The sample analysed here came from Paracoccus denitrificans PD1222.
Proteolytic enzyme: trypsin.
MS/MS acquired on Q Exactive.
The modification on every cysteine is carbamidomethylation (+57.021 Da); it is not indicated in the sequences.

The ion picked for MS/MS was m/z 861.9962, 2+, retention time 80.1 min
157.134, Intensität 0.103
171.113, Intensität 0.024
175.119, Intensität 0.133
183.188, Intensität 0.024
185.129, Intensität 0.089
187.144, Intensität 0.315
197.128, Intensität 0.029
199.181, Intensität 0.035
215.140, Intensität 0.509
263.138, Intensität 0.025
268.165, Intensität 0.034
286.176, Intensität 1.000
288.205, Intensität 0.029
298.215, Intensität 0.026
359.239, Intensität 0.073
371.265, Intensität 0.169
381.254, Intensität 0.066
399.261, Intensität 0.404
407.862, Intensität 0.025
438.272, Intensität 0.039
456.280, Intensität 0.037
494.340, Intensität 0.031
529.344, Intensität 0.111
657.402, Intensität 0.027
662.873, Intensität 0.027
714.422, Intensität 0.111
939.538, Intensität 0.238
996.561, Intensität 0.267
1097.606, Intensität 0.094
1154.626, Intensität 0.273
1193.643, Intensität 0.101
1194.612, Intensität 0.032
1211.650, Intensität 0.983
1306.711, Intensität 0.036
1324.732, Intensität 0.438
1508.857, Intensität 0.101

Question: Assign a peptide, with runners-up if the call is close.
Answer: TIAIIGGTGPQGQGLALR
Match confidence: near certain
Alternatives: none in contention

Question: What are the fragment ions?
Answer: internal-IA-CO = 157.134; internal-IG = 171.113; y1 = 175.119; internal-IA = 185.129; a2 = 187.144; b2-H2O = 197.128; b2 = 215.140; b3-H2O = 268.165; b3 = 286.176; y2 = 288.205; internal-IAI = 298.215; y3 = 359.239; a4 = 371.265; b4-H2O = 381.254; b4 = 399.261; b5-H2O = 494.340; y5 = 529.344; y6 = 657.402; y14(2+) = 662.873; y7 = 714.422; y9 = 939.538; y10 = 996.561; y11 = 1097.606; y12 = 1154.626; y13-H2O = 1193.643; y13-NH3 = 1194.612; y13 = 1211.650; y14-H2O = 1306.711; y14 = 1324.732; y16 = 1508.857

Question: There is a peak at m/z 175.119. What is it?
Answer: The ion y1 accounts for m/z 175.119: the last residue (R), charge 1+.

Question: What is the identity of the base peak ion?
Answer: m/z 286.176 = b3; the first 3 residues (TIA), charge 1+.

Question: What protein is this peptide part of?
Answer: Reduced coenzyme F420:NADP oxidoreductase (Pden_1119, A1B133), residues 2 to 19.